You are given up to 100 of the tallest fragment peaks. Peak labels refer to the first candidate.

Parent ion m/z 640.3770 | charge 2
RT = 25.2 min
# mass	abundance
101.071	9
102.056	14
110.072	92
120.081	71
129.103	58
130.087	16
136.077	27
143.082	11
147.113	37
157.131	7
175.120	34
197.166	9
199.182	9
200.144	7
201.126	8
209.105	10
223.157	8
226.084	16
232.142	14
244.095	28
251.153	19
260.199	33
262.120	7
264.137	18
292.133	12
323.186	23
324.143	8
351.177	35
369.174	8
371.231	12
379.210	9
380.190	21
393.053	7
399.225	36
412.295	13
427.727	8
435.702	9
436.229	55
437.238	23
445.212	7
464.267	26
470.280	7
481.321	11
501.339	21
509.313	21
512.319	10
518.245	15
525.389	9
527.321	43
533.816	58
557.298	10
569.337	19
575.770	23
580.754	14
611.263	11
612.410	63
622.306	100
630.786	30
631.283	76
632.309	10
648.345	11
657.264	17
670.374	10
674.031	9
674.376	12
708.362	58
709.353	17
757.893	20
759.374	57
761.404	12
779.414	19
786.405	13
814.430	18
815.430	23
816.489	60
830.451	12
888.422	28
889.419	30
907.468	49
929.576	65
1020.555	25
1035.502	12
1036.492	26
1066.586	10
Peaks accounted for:
147.113  y1
260.199  y2
501.339  y5
816.489  y8
929.576  y9
533.816  y10^2+
569.337  y11^2+
143.082  b2
351.177  b4
464.267  b5
779.414  b8
907.468  b10
1020.555  b11
129.103  y1-H2O
130.087  y1-NH3
412.295  y4-H2O
761.404  b8-H2O
323.186  a4
110.072  H immonium
Best hit: AAAHLSLDAGILK
Confidence: 0.99
Elemental formula: C57H98N16O17 | Theoretical neutral mass: 1278.7296 Da | Matched intensity: 33% | Bond coverage: 8 of 12 | Neutral mass: 1278.739 Da | Stretches of unproven order: S6-D8, A9-G10
Another precursor seems to contribute: ENFEHWGFGR (2+, m/z 639.79): y1 175.120, y2 232.142, b2 244.095, y3 379.210, b5 657.264, y6 759.374, y7 888.422

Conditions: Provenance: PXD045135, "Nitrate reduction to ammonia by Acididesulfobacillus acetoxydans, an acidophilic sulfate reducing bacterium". The sample material stems from Acididesulfobacillus acetoxydans. Sample conditions: strain: DSM 29876; material: cells; medium: anoxic basal medium with glycerol and yeast extract; time: mid-exponential phase; treatment: nitrate as electron acceptor (20 mM nitrate). Digestion enzyme: trypsin. Mass spectrometer Orbitrap Exploris 480, fragmentation HCD.